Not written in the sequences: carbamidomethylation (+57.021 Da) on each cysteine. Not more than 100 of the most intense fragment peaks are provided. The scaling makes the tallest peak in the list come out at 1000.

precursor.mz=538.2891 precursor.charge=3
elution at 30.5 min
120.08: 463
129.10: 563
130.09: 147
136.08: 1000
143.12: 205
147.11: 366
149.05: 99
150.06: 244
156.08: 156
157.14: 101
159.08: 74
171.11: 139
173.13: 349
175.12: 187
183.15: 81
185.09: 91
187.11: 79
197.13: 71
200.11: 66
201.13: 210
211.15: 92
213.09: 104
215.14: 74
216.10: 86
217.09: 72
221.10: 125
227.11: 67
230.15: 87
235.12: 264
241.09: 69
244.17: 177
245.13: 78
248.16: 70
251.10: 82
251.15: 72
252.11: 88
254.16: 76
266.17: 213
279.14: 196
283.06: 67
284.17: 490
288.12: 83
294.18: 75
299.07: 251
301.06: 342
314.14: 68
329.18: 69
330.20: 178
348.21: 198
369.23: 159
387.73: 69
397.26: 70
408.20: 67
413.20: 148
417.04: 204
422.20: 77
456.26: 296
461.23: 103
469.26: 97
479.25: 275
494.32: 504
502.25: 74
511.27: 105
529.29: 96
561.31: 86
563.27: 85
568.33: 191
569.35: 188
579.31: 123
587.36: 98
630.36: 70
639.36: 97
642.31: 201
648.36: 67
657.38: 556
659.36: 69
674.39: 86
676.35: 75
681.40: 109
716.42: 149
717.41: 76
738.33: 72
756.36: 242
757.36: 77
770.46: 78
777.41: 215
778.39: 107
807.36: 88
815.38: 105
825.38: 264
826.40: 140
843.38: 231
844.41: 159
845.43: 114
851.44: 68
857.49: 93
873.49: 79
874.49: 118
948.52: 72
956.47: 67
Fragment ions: y1 at 147.11, y2 at 284.17, y3 at 397.26, y4 at 494.32, y5 at 657.38, y6 at 770.46, y7 at 857.49, b2 at 235.12, b3 at 348.21, b4 at 479.25, b5 at 642.31, b6 at 756.36, b7 at 843.38, b7^2+ at 422.20, b8 at 956.47, y1-18 at 129.10, y1-17 at 130.09, y2-18 at 266.17, b3-18 at 330.20, b4-18 at 461.23, b6-18 at 738.33, b7-18 at 825.38, b7-18^2+ at 413.20, int(LMY) at 408.20, int(YPIH) at 511.27, Y immonium at 136.08
Suggested sequence: HPLMYNSIYPIHK
Estimated probability: 0.99
PTMs: none | Calculated mass: 1611.8232 Da | Explained intensity: 42% | Cleavages seen: 11 of 12 | From protein: Semaphorin-3C (SEMA3C, Q99985) | Protein's organism: Homo sapiens | Precursor neutral mass: 1611.845 Da

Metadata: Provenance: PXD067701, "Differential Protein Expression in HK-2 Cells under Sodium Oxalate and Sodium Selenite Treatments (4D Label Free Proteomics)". The biological source of the sample is Homo sapiens. Conditions of this sample: strain: HK-2; material: cells; treatment: sodium oxalate. For digestion, trypsin was used. Instrument: Q Exactive (fragmentation by HCD).